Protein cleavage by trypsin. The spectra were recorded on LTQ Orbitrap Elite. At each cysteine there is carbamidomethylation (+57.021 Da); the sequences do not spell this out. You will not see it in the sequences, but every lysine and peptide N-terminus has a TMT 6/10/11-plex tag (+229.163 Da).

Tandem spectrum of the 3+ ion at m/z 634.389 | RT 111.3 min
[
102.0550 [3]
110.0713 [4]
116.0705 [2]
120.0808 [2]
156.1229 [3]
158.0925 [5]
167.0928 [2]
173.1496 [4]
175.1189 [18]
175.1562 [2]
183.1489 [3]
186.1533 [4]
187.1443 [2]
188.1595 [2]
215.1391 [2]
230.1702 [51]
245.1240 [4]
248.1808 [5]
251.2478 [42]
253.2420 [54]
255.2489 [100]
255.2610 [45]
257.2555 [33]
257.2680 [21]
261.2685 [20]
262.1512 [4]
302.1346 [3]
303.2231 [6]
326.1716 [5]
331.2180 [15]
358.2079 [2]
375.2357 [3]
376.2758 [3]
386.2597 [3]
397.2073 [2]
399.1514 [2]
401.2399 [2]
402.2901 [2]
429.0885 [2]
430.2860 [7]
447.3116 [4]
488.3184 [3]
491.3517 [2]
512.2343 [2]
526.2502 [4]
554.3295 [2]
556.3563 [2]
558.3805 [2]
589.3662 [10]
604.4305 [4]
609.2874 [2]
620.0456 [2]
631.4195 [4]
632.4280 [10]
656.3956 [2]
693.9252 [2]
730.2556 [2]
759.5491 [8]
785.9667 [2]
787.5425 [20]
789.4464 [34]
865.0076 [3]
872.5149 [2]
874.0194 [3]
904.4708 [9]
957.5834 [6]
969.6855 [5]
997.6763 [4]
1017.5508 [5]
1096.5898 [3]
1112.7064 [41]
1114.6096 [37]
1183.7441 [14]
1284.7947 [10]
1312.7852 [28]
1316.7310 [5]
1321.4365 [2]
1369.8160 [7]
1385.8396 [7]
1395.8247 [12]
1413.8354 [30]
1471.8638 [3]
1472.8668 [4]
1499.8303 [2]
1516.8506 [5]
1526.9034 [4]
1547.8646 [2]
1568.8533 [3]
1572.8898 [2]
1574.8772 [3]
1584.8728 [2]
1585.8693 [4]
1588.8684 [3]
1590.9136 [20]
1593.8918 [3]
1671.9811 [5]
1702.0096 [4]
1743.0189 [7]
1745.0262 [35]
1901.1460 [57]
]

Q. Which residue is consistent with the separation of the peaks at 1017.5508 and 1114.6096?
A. The distance between the peaks is 97.0588, which fits the residue mass of proline (P), 97.0528.

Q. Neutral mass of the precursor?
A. 1900.145 Da, i.e. (m/z − 1.00728) × 3.

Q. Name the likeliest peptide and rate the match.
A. TVKPLDAETILSR (confidence 99%)

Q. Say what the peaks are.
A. imm E 102.0550, y1-NH3 158.0925, y1 175.1189, whole tag 230.1702, y2-NH3 245.1240, y2 262.1512, int AET 302.1346, a1 303.2231, int PLD 326.1716, b1 331.2180, y3-NH3 358.2079, y3 375.2357, int PLDA 397.2073, a2 402.2901, b2 430.2860, y4 488.3184, int PLDAE 526.2502, y5 589.3662, a3 759.5491, y12^2+ 785.9667, b3 787.5425, y7 789.4464, y8 904.4708, a5 969.6855, b5 997.6763, y9 1017.5508, y10-H2O 1096.5898, b6 1112.7064, y10 1114.6096, b7 1183.7441, a8 1284.7947, b8 1312.7852, a9 1385.8396, b9-H2O 1395.8247, b9 1413.8354, y11 1471.8638, y11 iso1 1472.8668, p 1901.1460

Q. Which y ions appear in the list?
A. y1, y2, y3, y4, y5, y7, y8, y9, y10, y11 and y12.

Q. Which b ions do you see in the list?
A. b1, b2, b3, b5, b6, b7, b8 and b9.

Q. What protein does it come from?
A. Transketolase (A0A3Q2CQS2), residues 540 to 552 (not unique: other genes encoding it, 1).

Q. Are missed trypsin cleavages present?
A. No, none.